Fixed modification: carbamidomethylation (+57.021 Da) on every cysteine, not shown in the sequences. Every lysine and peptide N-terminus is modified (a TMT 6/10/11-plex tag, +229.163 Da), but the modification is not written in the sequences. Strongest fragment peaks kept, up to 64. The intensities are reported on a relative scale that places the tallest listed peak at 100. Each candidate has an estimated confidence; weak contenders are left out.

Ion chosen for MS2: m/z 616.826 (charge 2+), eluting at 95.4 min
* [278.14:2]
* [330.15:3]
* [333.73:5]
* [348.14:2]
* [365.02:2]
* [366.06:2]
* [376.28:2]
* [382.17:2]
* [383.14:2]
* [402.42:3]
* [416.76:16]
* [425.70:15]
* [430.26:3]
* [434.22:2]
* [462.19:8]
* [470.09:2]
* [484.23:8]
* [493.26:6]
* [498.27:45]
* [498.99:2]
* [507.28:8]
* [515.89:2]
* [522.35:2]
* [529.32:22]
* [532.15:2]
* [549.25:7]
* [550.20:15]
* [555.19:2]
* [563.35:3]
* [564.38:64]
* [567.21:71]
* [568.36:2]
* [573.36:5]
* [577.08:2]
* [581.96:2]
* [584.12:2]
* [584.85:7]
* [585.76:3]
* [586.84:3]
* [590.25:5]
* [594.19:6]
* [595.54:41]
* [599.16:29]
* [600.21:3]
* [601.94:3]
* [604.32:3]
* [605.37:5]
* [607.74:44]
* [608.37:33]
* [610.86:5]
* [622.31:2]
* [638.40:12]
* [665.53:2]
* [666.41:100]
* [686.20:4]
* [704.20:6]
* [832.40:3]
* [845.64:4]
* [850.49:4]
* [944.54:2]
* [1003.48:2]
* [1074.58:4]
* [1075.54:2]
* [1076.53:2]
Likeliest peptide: SIVHPSYNS
Posterior probability: 99%
Also possible: none
Modified residues: only the fixed ones; Calculated monoisotopic mass: 1231.6400 Da; Explained intensity: 57%; Backbone bonds with an ion: 5 of 8; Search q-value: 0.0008; Precursor neutral mass: 1231.637 Da; Peptide ends: one end was not made by the enzyme
Annotation: [(567.21, "y5"), (704.20, "y6"), (430.26, "b2"), (529.32, "b3"), (666.41, "b4"), (850.49, "b6"), (425.70, "b6++"), (564.38, "b8++"), (366.06, "y3-NH3"), (549.25, "y5-H2O"), (550.20, "y5-NH3"), (686.20, "y6-H2O"), (832.40, "b6-H2O"), (416.76, "b6-H2O++"), (638.40, "a4"), (607.74, "precursor-H2O++"), (568.36, "y5 13C")]

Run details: Biological source: Rattus norvegicus. Conditions of this sample: strain: Han Wistar (RjHan:WI); time: 12 weeks on diet; diet: CDAA and CSAA animals mixed in one TMT plex. Digestion: trypsin. Acquired on Orbitrap Fusion Lumos with CID. Fragment masses are of low resolution, good to about 0.5 m/z.